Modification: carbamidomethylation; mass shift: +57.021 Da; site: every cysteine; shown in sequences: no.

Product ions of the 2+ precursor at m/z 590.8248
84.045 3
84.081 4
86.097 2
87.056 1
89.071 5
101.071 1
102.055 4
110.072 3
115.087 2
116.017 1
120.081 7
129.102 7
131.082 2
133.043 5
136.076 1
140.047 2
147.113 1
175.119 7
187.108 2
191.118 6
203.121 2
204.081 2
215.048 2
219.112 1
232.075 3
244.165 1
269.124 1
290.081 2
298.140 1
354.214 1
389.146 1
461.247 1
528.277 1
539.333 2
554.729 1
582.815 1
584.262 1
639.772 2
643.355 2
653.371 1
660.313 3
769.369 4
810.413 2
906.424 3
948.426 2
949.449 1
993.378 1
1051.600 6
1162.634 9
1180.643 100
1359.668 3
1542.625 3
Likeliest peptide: ERLENPAPVR (probable)
Theoretical neutral mass: 1179.6360 Da; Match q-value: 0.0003; From protein: 60S ribosomal protein L3 (NEMVEDRAFT_v1g237519, A7SU78); Position in protein: 200-209; Stretches of unproven order: R2-E4, P6-A7, P8-V9
Peak labels:
- y1, 175.119
- y5, 539.333
- y6, 653.371
- y9, 1051.600
- b4, 528.277
- b7, 810.413
- y3-NH3, 354.214
- b2-NH3, 269.124
- a1, 102.055
- precursor, 1180.643
- Imm-E-H2O, 84.045
- Imm-L/I, 86.097
- Imm-N, 87.056

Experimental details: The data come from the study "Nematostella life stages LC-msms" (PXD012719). Species sampled: Nematostella vectensis. enzyme=trypsin. Spectrometer: Q Exactive. Note that fragments of known charge are reported as if singly charged.